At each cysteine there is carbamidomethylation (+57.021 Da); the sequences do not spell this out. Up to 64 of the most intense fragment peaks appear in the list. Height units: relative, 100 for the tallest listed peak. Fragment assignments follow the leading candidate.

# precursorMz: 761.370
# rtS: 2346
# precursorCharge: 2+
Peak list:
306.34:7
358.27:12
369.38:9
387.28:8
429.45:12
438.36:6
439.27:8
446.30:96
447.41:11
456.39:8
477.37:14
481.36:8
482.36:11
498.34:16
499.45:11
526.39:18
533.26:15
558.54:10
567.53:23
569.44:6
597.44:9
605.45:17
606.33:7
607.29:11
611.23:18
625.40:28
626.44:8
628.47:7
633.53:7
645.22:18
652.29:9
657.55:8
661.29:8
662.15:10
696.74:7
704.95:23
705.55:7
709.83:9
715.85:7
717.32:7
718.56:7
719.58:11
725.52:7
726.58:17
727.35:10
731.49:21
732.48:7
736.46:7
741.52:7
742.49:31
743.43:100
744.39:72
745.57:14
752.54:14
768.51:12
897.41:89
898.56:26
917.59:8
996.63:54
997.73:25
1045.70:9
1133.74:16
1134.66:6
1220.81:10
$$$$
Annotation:
y4	477.37
y5	605.45
y6	768.51
y7	897.41
y8	996.63
y9	1133.74
y9^2	567.53
y10	1220.81
y12^2	704.95
b5	526.39
b6	625.40
b8	917.59
b9	1045.70
y3-H2O	358.27
b7-H2O	736.46
a5	498.34
a6	597.44
prec-H2O^2	752.54
y5 iso1	606.33
b6 iso1	626.44
y7 iso1	898.56
y8 iso1	997.73
y9 iso1	1134.66
Matches: {"ISTSHVEYQTSNR": "very high, 99%"}
Formula: C63H100N20O24
Share of listed intensity explained: 40%
Neutral mass: 1520.725 Da
Residues whose order the peaks leave open: S2-T3, T10-R13

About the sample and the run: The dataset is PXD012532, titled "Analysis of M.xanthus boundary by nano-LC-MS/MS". Origin (species): Myxococcus xanthus DK 1622. The protein sample was treated with trypsin for digestion. The mass spectrometer used was LTQ Orbitrap Velos, with CID as the fragmentation method. Fragment m/z values are accurate only to about 0.5.